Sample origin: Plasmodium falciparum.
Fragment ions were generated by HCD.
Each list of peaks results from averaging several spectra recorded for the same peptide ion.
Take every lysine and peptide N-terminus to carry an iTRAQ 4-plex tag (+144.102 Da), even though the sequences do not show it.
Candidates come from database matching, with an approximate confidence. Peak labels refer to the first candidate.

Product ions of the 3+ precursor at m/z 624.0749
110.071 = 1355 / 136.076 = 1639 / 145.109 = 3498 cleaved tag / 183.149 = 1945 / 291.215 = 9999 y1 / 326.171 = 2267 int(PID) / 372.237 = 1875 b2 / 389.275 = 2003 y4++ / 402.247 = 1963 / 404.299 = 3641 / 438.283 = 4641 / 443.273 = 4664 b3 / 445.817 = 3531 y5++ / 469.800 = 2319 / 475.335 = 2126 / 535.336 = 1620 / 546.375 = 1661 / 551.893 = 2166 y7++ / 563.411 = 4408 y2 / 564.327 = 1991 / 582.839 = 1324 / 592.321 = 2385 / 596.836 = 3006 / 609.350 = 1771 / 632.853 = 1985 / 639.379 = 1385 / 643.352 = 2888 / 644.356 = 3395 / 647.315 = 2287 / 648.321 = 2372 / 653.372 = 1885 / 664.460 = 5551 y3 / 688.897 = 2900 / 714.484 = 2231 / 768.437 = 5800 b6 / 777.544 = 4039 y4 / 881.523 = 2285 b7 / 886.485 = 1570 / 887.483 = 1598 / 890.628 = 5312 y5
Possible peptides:
1. INAPIDLVLLTKK (confidence 0.99)
Modified residues: only the fixed ones
Chemical formula: C79[13C]9H156N19[15N]3O21
Theoretical neutral mass: 1869.2028 Da
Matched intensity: 50%
Protein: Pyridoxal 5'-phosphate synthase subunit Pdx1 (pdx1, C6KT50)
Position in protein: 191-203
Species: Plasmodium falciparum
Residues whose order the peaks leave open: I1-N2, P4-D6